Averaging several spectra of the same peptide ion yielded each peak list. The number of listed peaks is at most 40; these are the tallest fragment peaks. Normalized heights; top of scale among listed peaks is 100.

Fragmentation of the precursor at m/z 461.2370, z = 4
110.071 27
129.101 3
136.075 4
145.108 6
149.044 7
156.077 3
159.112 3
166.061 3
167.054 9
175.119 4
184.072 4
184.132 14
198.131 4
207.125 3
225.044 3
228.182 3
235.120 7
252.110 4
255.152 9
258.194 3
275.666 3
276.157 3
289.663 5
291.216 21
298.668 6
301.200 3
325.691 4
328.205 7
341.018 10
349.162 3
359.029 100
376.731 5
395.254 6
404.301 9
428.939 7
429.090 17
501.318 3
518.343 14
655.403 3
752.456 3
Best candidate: (itraq4)-LHNSVS(ph)NNPHNIK(itraq4)
How sure: 0.50
Next best: (itraq4)-LHNS(ph)VSNNPHNIK(itraq4) (confidence 0.45)
Too few site-determining ions to place the modification firmly.
Assigned peaks for the leading candidate: 291.216 is y1; 404.301 is y2; 518.343 is y3; 655.403 is y4; 328.205 is y4²⁺; 752.456 is y5; 376.731 is y5²⁺; 258.194 is b1; 395.254 is b2; 198.131 is b2²⁺; 255.152 is b3²⁺; 298.668 is b4²⁺; 501.318 is y3-NH3; 289.663 is b4-H2O²⁺; 349.162 is internal NPH; 110.071 is Imm-H; 145.108 is intact tag

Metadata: Taxon: Plasmodium falciparum. Tandem mass spectra were obtained by HCD.